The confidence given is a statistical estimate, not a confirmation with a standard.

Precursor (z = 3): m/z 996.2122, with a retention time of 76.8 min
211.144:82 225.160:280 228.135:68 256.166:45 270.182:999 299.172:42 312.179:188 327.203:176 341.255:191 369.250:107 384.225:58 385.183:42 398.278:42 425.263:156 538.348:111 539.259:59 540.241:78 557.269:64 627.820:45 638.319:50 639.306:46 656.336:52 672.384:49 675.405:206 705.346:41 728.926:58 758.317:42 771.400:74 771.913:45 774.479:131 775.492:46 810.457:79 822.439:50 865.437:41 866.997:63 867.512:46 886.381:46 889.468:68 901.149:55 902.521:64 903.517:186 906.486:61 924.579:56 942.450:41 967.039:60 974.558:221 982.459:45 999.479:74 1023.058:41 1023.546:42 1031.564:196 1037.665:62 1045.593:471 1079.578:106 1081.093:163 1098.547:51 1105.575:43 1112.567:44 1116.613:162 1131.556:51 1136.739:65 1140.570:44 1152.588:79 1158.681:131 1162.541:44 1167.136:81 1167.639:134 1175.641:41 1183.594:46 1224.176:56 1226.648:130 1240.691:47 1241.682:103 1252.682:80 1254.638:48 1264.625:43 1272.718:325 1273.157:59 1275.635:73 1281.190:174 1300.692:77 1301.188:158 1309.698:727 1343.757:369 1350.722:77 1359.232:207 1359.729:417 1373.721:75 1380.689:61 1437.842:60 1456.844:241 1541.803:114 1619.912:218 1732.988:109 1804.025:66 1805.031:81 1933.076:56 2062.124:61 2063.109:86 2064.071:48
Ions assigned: 270.182 b3 | 1309.698 y25^2 | 1045.593 y9 | 1359.729 y26^2 M+1 | 1343.757 y12 | 1272.718 y11 | 1456.844 y13 | 974.558 y8 | 1619.912 y14 | 1359.232 y26^2 | 675.405 y5 | 1031.564 y18^2 | 341.255 a4 | 312.179 y2 | 903.517 y7 | 327.203 int(AVVG) | 1281.190 y24^2 | 1081.093 y19^2 | 1116.613 y20^2 | 1301.188 y25-17^2 | 425.263 y3 | 1167.639 y21^2 M+1 | 1158.681 y10 | 774.479 y6 | 1226.648 a14 | 538.348 y4 | 1732.988 y15 | 369.250 b4 | 2063.109 y18 M+1 | 1805.031 y16 M+1 | 1167.136 y21^2 | 1252.682 y23^2 | 810.457 y14^2 | 1300.692 y25-18^2 | 228.135 int(NI) | 1804.025 y16 | 902.521 y16^2 | 866.997 y15^2 | 2062.124 y18 | 906.486 y26^3 | 967.039 y17^2 | 1273.157 b26-17^2 | 728.926 y13^2 | 1933.076 y17 | 672.384 y12^2 | 1254.638 b14 | 867.512 y15^2 M+1 | 775.492 y6 M+1 | 1183.594 b13 | 256.166 int(VVG) | 1023.546 y18-17^2 M+1 | 299.172 int(LAN) | 1023.058 y18-17^2
Interpretation: VAVVGGGNTAVEEALYLANIAAEVHLIHR
Assignment confidence: confident, 99%
Other contenders: -
Modifications: none | Chemical formula: C133H216N38O40 | Calculated monoisotopic mass: 2985.6036 Da | Precursor mass error: +3.7 ppm | Taxon: Photorhabdus laumondii | Stretches of unproven order: V1-V3, G7-N8, H28-R29

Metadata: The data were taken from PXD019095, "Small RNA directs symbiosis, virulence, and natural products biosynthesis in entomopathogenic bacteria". Sample source (organism): Photorhabdus laumondii. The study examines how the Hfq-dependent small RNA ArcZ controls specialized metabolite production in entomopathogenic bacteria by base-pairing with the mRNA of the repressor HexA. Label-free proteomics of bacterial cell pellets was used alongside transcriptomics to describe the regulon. Protease: trypsin. These spectra were measured on Q Exactive.